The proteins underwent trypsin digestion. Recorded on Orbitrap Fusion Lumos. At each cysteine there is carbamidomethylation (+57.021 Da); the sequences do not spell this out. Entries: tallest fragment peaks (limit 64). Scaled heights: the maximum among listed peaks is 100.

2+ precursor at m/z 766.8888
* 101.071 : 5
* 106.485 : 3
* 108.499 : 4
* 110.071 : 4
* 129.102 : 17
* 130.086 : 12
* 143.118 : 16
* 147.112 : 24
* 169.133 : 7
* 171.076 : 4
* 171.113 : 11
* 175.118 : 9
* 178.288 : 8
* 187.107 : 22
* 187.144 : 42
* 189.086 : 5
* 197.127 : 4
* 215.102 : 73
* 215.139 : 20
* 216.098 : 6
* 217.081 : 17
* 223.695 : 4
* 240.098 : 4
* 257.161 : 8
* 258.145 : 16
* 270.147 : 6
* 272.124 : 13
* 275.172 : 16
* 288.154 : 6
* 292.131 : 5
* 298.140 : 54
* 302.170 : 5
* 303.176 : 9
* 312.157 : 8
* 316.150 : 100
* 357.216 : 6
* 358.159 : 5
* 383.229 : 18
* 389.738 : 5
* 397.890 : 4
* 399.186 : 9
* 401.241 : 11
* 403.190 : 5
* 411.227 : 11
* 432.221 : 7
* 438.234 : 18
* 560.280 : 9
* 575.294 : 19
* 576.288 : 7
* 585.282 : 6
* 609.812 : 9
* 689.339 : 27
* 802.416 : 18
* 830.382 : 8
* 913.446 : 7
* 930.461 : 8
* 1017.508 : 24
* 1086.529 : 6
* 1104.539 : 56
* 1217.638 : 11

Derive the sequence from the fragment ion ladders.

Precursor at m/z 766.8888 and 2+, hence neutral mass 1531.763 Da.

Take water plus a proton (19.018) as the start and read the y series from the C-terminus:
y1 147.112: +128.094 = K
y2 275.172: +128.060 = Q
y3 438.234: +163.062 = Y
y4 575.294: +137.060 = H
y5 689.339: +114.045 = N
y6 802.416: +113.077 = L/I
y8 1017.508: +215.092 = possibly N + T, or Q + S
y9 1104.539: +87.031 = S
y10 1217.638: +113.099 = L/I
Subtract the last y ion from the whole peptide (MH+): 315.13 = possibly E + W

Series: b; read from: N-terminus; start: a proton (1.007):
b2 215.102: +214.095 = possibly D + V
b3 316.150: +101.048 = T

These steps get as far as {214.095}TLS{215.092}LNHYQK, leaving the gaps open. L = Leu or Ile.

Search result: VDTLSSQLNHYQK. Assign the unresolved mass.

214.095 Da is VD, whose residues add up to 214.095.
215.092 Da is SQ, whose residues add up to 215.091.
Whole peptide: calculated 1531.763 Da, measured 1531.763.

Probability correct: 0.99
Ions assigned: 101.071: imm(Q), 110.071: imm(H), 129.102: y1-H2O+, 130.086: y1-NH3+, 147.112: y1+, 187.107: a2+, 187.144: TL-CO internal, 189.086: DT-CO internal, 197.127: TL-H2O internal, 215.102: b2+, 215.139: TL internal, 216.098: SQ internal, 217.081: DT internal, 257.161: y2-H2O+, 258.145: y2-NH3+, 275.172: y2+, 288.154: a3+, 292.131: YQ internal, 298.140: b3-H2O+, 302.170: TLS internal, 316.150: b3+, 411.227: b4-H2O+, 438.234: y3+, 575.294: y4+, 585.282: b6-H2O+, 689.339: y5+, 802.416: y6+, 913.446: y7-NH3+, 1017.508: y8+, 1086.529: y9-H2O+, 1104.539: y9+, 1217.638: y10+